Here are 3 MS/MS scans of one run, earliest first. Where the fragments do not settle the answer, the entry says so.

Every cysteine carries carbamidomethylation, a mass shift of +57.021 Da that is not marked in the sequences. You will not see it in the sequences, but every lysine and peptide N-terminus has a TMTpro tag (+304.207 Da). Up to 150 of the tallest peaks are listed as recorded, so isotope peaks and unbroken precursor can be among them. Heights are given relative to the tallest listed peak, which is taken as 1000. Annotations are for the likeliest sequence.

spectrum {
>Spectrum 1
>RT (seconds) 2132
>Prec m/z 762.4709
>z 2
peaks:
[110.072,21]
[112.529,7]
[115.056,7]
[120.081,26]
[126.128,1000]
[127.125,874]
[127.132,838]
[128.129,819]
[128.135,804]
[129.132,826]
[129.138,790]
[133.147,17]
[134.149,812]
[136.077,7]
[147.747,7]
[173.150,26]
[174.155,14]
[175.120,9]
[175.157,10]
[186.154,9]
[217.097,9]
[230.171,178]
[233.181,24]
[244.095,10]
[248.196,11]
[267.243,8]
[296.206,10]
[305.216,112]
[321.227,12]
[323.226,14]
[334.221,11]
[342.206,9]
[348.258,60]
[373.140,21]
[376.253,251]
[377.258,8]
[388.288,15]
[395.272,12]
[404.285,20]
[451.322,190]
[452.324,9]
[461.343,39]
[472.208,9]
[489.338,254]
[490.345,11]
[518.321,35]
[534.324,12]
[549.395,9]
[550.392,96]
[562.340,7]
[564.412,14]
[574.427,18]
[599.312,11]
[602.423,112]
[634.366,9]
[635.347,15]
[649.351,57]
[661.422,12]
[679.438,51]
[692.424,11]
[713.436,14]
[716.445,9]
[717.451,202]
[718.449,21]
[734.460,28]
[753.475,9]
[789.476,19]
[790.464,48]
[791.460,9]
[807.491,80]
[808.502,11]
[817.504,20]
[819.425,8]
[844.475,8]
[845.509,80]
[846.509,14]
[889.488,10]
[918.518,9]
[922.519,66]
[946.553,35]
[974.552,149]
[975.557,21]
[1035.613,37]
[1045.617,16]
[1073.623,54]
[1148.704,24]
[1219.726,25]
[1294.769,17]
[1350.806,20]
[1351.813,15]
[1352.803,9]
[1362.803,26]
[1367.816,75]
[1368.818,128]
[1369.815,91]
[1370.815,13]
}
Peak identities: {"126.13": "reporter", "127.13": "reporter", "127.13": "reporter", "128.13": "reporter", "128.14": "reporter", "129.13": "reporter", "129.14": "reporter", "133.15": "reporter", "134.15": "reporter", "244.10": "int(DQ)", "305.22": "intact tag", "342.21": "int(LID)", "348.26": "a1", "373.14": "int(DQE)", "376.25": "b1", "377.26": "b1 iso1", "451.32": "y1", "452.32": "y1 iso1", "461.34": "a2", "472.21": "int(DQEV)", "489.34": "b2", "490.35": "b2 iso1", "550.39": "y2", "574.43": "a3", "602.42": "b3", "661.42": "y3-H2O", "679.44": "y3", "717.45": "b4", "718.45": "b4 iso1", "789.48": "y4-H2O", "790.46": "y4-NH3", "791.46": "y4-NH3 iso1", "807.49": "y4", "845.51": "b5", "846.51": "b5 iso1", "922.52": "y5", "946.55": "a6", "974.55": "b6", "975.56": "b6 iso1", "1035.61": "y6", "1073.62": "b7"}
Possible peptides:
* ALIDQEVK | 99%
Mass error: +3.7 ppm | Species: Mus musculus | Neutral mass: 1522.927 Da

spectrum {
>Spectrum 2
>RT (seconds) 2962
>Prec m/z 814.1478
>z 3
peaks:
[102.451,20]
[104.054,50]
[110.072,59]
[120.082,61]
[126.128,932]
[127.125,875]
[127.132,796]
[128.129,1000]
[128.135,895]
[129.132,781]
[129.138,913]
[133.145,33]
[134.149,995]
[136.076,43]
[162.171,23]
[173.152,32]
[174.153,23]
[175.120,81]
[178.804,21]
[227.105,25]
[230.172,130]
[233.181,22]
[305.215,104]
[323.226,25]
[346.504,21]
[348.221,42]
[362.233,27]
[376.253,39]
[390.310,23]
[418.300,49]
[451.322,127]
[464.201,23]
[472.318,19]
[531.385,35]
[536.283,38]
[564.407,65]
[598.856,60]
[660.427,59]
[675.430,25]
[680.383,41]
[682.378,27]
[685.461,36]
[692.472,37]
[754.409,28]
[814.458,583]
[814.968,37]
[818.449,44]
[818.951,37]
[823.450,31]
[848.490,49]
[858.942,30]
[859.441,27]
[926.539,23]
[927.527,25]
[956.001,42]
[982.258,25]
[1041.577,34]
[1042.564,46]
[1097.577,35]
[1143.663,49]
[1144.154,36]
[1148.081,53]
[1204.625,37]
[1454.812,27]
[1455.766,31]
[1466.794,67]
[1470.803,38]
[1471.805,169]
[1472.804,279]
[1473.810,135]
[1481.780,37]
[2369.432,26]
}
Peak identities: {"120.08": "immonium F", "126.13": "reporter", "127.13": "reporter", "127.13": "reporter", "128.13": "reporter", "128.14": "reporter", "129.13": "reporter", "129.14": "reporter", "133.15": "reporter", "134.15": "reporter", "136.08": "immonium Y", "305.22": "intact tag", "376.25": "b1", "451.32": "y1", "536.28": "b2", "564.41": "y2", "598.86": "b5^2+", "675.43": "y3-NH3", "680.38": "b6^2+", "692.47": "y3", "818.45": "b8^2+", "818.95": "b8^2+ iso1"}
Possible peptides:
* ACLKDYFEIQIK | 99%
Mass error: +8.1 ppm | Species: Mus musculus | Neutral mass: 2439.422 Da

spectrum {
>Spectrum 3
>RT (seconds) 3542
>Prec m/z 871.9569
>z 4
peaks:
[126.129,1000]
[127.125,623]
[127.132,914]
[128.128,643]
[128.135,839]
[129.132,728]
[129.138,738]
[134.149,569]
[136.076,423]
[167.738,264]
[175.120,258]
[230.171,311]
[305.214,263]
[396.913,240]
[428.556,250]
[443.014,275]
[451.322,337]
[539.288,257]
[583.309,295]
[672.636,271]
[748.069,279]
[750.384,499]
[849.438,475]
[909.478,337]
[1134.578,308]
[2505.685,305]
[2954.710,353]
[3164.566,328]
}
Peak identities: {"126.13": "reporter", "127.13": "reporter", "127.13": "reporter", "128.13": "reporter", "128.14": "reporter", "129.13": "reporter", "129.14": "reporter", "134.15": "reporter", "136.08": "immonium Y", "305.21": "intact tag", "451.32": "y1", "750.38": "b4", "849.44": "b5", "909.48": "y5", "1134.58": "b8"}
Possible peptides:
* DLGCVVEGYMALMKEDGVPDDMK | 60%
Neutral mass: 3483.798 Da

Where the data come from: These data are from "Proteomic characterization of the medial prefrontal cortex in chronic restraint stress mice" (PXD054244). The specimen is from Mus musculus. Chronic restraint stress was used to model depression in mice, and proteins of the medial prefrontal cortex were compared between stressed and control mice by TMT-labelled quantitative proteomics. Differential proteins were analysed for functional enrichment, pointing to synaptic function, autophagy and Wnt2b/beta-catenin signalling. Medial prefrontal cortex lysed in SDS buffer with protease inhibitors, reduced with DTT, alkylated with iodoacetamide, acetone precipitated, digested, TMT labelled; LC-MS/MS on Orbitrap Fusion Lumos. The sample: material: medial prefrontal cortex. Proteolysis was carried out with trypsin. Source instrument: Orbitrap Fusion Lumos.